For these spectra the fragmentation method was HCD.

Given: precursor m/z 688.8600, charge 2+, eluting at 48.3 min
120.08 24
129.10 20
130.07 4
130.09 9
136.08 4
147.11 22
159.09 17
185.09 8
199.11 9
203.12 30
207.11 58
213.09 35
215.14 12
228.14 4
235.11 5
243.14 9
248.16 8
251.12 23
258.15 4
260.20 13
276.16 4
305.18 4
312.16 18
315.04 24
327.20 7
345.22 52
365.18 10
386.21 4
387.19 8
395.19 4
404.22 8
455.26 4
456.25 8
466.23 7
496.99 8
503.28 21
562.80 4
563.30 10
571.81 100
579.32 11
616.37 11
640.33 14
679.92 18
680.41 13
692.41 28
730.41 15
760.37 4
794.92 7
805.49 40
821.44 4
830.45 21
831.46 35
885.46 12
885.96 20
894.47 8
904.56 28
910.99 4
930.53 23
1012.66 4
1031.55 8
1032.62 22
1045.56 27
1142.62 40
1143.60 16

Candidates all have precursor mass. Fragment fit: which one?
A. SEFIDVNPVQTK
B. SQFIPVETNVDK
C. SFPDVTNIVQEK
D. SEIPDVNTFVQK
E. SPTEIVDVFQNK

C fits best.

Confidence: 0.99
Matched peaks:
571.81 y(10)^2
207.11 a(2)
1142.62 y(10)
831.46 y(7)
213.09 internal PD
1045.56 y(9)
120.08 imm. F
930.53 y(8)
147.11 y(1)
503.28 y(4)
129.10 y(1)-18
312.16 internal PDV
730.41 y(6)
616.37 y(5)
563.30 y(10)-17^2
130.09 y(1)-17
404.22 y(3)
185.09 internal PD-28
387.19 y(3)-17
327.20 internal NIV
235.11 b(2)
562.80 y(10)-18^2
276.16 y(2)
455.26 internal NIVQ
386.21 y(3)-18
228.14 internal NI
258.15 y(2)-18